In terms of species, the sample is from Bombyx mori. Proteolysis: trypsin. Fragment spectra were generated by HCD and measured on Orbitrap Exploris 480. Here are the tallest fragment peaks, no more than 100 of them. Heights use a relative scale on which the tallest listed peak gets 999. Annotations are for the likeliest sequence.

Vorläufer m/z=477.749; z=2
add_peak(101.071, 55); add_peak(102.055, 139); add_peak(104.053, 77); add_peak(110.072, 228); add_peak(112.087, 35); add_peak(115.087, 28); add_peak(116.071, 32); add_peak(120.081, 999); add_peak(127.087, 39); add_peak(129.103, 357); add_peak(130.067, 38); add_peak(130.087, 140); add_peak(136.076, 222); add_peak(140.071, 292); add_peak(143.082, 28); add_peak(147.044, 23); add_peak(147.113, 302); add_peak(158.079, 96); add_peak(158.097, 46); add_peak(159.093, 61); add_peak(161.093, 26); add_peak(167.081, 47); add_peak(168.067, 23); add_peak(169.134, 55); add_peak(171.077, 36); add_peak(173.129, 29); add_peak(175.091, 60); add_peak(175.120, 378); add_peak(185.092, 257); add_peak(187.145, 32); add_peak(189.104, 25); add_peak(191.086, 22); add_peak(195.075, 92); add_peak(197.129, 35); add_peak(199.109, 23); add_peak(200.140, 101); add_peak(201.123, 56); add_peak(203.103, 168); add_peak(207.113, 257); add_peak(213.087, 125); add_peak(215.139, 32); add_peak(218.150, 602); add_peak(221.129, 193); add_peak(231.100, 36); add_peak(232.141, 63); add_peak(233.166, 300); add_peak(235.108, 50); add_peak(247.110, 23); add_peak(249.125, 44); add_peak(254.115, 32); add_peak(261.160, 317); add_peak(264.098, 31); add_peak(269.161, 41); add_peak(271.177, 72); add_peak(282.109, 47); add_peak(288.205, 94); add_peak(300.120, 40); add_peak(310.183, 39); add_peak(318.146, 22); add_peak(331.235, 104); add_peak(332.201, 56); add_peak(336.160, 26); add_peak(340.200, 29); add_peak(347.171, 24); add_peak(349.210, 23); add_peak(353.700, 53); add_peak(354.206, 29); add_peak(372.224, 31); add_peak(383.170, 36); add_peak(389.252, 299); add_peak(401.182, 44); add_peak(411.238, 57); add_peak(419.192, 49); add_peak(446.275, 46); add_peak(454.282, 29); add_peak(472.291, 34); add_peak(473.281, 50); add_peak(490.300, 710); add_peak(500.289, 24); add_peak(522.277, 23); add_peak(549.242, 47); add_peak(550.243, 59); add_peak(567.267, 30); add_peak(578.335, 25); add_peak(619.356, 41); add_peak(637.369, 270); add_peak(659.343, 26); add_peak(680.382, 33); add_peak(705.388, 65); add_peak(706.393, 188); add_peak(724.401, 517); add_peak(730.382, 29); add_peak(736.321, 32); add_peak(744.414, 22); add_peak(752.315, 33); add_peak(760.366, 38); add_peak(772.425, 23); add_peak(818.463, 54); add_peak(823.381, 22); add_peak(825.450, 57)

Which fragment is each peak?
120.081	imm F
490.300	y(4)
724.401	y(6)
175.120	y(1)
389.252	y(3)
637.369	y(5)
207.113	int. SF-28
221.129	int. FT-28
706.393	y(6)-18
203.103	a(2)
102.055	a(1)
213.087	b(2)-18
288.205	y(2)
271.177	y(2)-17
825.450	y(7)
353.700	y(6)-18(2+)
235.108	int. SF
249.125	int. FT
619.356	y(5)-18
300.120	b(3)-18
310.183	y(5)-18(2+)
231.100	b(2)
197.129	int. TI-18
112.087	imm R-17
472.291	y(4)-18
215.139	int. TI
187.145	int. TI-28
372.224	y(3)-17

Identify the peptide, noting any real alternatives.
ETSFTTIR
Probability: 0.99

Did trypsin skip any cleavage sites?
No missed cleavages.